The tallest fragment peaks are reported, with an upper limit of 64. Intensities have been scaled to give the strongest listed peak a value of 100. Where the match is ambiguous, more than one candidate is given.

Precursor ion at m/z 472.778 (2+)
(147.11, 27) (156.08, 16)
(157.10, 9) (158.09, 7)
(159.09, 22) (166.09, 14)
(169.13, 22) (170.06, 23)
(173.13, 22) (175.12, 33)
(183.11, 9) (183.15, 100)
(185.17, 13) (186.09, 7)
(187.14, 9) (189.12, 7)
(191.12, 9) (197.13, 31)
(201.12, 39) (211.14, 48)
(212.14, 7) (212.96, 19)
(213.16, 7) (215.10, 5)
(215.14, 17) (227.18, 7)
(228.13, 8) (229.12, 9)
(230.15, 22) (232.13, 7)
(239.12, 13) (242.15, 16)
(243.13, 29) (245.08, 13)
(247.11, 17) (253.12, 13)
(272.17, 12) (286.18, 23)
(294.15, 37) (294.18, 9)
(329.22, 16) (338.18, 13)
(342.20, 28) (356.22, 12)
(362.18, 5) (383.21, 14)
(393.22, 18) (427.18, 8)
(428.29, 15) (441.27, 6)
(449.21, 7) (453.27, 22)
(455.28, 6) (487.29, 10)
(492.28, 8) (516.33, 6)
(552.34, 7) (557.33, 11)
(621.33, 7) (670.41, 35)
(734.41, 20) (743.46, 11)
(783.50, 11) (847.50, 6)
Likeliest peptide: PLLEVVM(ox)K
Probability correct: 99%
Other possibilities: none found
Calculated monoisotopic mass: 943.5412 Da
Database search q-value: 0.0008
Source protein: Transformation/transcription domain-associated protein (TRRAP, Q9Y4A5)
Protein positions: 1534-1541
Protein's organism: Homo sapiens
Precursor neutral mass: 943.541 Da
Order not shown by the fragments: none
Annotation:
147.11  y1
294.15  y2
393.22  y3
492.28  y4
621.33  y5
734.41  y6
847.50  y7
211.14  b2
453.27  b4
552.34  b5
230.15  y2-CH4SO
329.22  y3-CH4SO
428.29  y4-CH4SO
557.33  y5-CH4SO
670.41  y6-CH4SO
783.50  y7-CH4SO
183.15  a2
342.20  LEV internal
356.22  LLE internal
441.27  LEVV internal
455.28  LLEV internal

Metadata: The sample was taken from Homo sapiens. Recorded for this sample: material: cells; extract: streptavidin pull-down of biotinylated proteins. Proteins were cut into peptides with trypsin. Note that the instrument was Q Exactive HF. Peaks come from MaxQuant's processed lists, in which most multiply charged fragments are given as 1+.